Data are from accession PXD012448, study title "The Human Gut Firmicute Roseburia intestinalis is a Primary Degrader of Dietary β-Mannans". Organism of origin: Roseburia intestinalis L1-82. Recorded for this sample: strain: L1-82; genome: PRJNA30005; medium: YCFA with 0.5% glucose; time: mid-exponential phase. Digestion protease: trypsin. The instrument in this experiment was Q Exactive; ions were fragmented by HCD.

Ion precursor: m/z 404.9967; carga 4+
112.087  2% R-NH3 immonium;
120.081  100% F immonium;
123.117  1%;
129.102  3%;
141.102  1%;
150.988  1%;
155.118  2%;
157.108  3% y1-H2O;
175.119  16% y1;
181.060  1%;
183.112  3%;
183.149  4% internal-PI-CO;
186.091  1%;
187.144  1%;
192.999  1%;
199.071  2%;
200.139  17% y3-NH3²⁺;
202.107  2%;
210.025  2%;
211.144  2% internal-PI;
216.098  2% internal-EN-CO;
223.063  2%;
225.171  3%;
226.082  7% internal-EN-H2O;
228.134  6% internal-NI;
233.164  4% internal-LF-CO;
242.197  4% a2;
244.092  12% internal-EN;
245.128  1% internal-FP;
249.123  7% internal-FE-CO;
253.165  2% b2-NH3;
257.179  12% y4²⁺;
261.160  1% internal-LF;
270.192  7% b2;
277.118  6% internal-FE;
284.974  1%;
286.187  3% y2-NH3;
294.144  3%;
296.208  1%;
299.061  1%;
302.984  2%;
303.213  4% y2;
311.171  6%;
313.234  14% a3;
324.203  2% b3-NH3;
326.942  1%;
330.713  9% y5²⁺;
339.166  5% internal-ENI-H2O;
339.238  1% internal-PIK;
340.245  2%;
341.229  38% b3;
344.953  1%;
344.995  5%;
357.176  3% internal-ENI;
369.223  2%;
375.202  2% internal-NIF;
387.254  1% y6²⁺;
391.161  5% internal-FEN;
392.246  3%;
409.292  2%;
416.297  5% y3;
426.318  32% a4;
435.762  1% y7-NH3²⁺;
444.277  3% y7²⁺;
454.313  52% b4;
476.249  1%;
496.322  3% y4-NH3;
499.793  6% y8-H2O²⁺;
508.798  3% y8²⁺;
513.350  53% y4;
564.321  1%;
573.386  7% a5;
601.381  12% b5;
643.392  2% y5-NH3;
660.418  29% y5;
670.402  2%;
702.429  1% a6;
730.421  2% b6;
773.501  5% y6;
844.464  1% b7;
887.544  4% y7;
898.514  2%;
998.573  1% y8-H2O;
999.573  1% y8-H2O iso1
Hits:
* RLALFENIFPIKR [high, 99%]
Modified residues: none | Elemental formula: C77H125N21O17 | Mass error: +0.9 ppm | Explained intensity: 89% | Bonds covered: 11 of 12 | Precursor neutral mass: 1615.958 Da | Stretches of unproven order: R1-L2